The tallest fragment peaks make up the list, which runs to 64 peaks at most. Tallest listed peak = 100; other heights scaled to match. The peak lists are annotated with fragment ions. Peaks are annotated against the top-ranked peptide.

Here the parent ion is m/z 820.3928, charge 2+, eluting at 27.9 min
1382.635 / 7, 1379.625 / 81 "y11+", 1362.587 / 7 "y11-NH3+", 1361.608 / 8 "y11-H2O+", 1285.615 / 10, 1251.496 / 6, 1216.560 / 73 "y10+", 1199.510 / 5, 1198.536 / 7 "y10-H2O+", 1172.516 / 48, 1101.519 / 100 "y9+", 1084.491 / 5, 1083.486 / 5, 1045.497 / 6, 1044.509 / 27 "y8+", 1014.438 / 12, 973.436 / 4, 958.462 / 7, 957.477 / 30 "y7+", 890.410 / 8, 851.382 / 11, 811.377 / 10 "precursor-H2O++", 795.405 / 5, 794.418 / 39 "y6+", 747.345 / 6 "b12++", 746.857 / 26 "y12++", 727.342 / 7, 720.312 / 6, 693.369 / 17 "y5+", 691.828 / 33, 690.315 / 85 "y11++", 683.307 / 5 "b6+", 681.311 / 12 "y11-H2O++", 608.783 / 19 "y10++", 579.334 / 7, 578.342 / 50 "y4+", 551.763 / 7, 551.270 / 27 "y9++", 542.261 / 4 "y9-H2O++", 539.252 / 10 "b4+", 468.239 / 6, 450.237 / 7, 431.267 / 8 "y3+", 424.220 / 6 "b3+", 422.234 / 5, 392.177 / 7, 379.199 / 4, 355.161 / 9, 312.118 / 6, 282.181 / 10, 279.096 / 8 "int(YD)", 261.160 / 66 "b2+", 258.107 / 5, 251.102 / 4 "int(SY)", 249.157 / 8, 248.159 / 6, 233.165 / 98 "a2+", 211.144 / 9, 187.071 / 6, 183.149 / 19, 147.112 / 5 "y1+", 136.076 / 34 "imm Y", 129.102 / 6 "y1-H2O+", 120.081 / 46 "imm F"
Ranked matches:
* FLYDGSYTDFRQK	99%
Mods: none
Chemical formula: C76H106N18O23
Calculated monoisotopic mass: 1638.7678 Da
Intensity explained: 75%
Bond coverage: 11 of 12
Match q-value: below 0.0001
Source protein: S-adenosylmethionine:tRNA ribosyltransferase-isomerase (queA, F0RDQ5)
Taxon: Cellulophaga lytica
Observed mass: 1638.771 Da
Order taken from the database: R11-Q12

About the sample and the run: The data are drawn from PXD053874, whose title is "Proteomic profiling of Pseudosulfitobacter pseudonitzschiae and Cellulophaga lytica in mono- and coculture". Organisms in this study: Cellulophaga lytica and Pseudosulfitobacter pseudonitzschiae. Experimental condition: material: cells from agar colonies; medium: RMAR agar (1.2% agar). Digestion of the proteins employed trypsin. Mass spectrometer: Orbitrap Exploris 480. Fragmentation method: HCD.